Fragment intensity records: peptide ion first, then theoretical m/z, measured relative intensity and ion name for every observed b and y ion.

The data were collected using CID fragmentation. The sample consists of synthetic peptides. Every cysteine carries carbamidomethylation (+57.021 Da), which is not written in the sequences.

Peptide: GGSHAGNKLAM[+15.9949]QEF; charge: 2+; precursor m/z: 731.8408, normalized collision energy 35
339.141 (int. 10) "b4"
410.178 (int. 17) "b5"
411.714 (int. 3) "b9^2"
423.187 (int. 5) "y3"
467.200 (int. 5) "b6"
498.745 (int. 3) "y8^2"
520.751 (int. 2) "b11^2"
527.255 (int. 4) "y9^2"
562.774 (int. 2) "y10^2"
570.223 (int. 18) "y4"
581.243 (int. 13) "b7"
584.780 (int. 33) "b12^2"
631.303 (int. 38) "y11^2"
641.260 (int. 58) "y5"
649.301 (int. 100) "b13^2"
674.819 (int. 12) "y12^2"
703.330 (int. 6) "y13^2"
709.338 (int. 38) "b8"
754.344 (int. 4) "y6"
822.422 (int. 13) "b9"
882.439 (int. 9) "y7"
893.459 (int. 32) "b10"
996.482 (int. 5) "y8"
1040.494 (int. 25) "b11"
1053.503 (int. 29) "y9"
1124.541 (int. 26) "y10"
1168.553 (int. 5) "b12"

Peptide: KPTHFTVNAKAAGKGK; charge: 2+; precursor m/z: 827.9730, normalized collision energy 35
389.251 (int. 4) "y4"
460.288 (int. 5) "y5"
464.262 (int. 4) "b4"
472.288 (int. 1) "y10^2"
531.325 (int. 9) "y6"
562.814 (int. 1) "b10^2"
596.346 (int. 2) "y12^2"
598.333 (int. 1) "b11^2"
611.330 (int. 6) "b5"
633.851 (int. 3) "b12^2"
659.420 (int. 3) "y7"
662.362 (int. 8) "b13^2"
664.875 (int. 13) "y13^2"
712.378 (int. 4) "b6"
715.399 (int. 34) "y14^2"
726.410 (int. 52) "b14^2"
730.457 (int. 4) "y8"
754.920 (int. 56) "b15^2"
763.926 (int. 100) "y15^2"
811.446 (int. 12) "b7"
844.500 (int. 10) "y9"
925.489 (int. 6) "b8"
943.568 (int. 5) "y10"
996.526 (int. 5) "b9"
1044.616 (int. 20) "y11"
1124.621 (int. 11) "b10"
1191.684 (int. 18) "y12"
1195.658 (int. 4) "b11"
1266.695 (int. 5) "b12"
1323.717 (int. 3) "b13"
1328.743 (int. 13) "y13"
1429.791 (int. 6) "y14"

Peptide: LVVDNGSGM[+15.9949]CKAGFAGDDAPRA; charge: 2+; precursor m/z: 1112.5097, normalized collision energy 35
343.209 (int. 6) "y3"
414.246 (int. 67) "y4"
529.273 (int. 50) "y5"
644.300 (int. 2) "y6"
668.309 (int. 4) "y13^2"
701.321 (int. 23) "y7"
770.338 (int. 2) "y15^2"
772.358 (int. 27) "y8"
842.364 (int. 10) "y17^2"
899.386 (int. 100) "y18^2"
919.427 (int. 15) "y9"
956.899 (int. 15) "y19^2"
976.448 (int. 58) "y10"
1006.433 (int. 29) "y20^2"
1047.485 (int. 40) "y11"
1049.439 (int. 8) "b10"
1055.968 (int. 8) "y21^2"
1067.986 (int. 19) "b21^2"
1175.580 (int. 8) "y12"
1177.534 (int. 8) "b11"
1248.571 (int. 12) "b12"
1305.593 (int. 4) "b13"
1335.611 (int. 8) "y13"
1452.661 (int. 6) "b14"
1523.698 (int. 4) "b15"
1539.668 (int. 4) "y15"
1580.720 (int. 2) "b16"
1626.700 (int. 4) "y16"
1683.721 (int. 2) "y17"
1695.746 (int. 27) "b17"
1810.773 (int. 29) "b18"
1881.811 (int. 4) "b19"

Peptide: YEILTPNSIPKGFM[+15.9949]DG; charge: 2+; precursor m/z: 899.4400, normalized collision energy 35
293.113 (int. 10) "b2"
338.102 (int. 2) "y3"
406.197 (int. 10) "b3"
485.170 (int. 2) "y4"
519.281 (int. 7) "b4"
541.253 (int. 2) "y10^2"
542.192 (int. 2) "y5"
589.779 (int. 5) "y11^2"
620.329 (int. 17) "b5"
628.848 (int. 1) "b11^2"
640.303 (int. 6) "y12^2"
657.359 (int. 1) "b12^2"
670.286 (int. 2) "y6"
696.845 (int. 4) "y13^2"
717.382 (int. 3) "b6"
730.893 (int. 5) "b13^2"
753.387 (int. 20) "y14^2"
767.339 (int. 66) "y7"
804.411 (int. 11) "b14^2"
817.908 (int. 4) "y15^2"
831.425 (int. 5) "b7"
861.924 (int. 13) "b15^2"
880.423 (int. 8) "y8"
918.457 (int. 4) "b8"
967.455 (int. 6) "y9"
1031.541 (int. 20) "b9"
1081.498 (int. 4) "y10"
1128.594 (int. 3) "b10"
1178.551 (int. 100) "y11"
1256.688 (int. 4) "b11"
1279.599 (int. 30) "y12"
1313.710 (int. 1) "b12"
1392.683 (int. 8) "y13"
1460.778 (int. 2) "b13"
1505.767 (int. 1) "y14"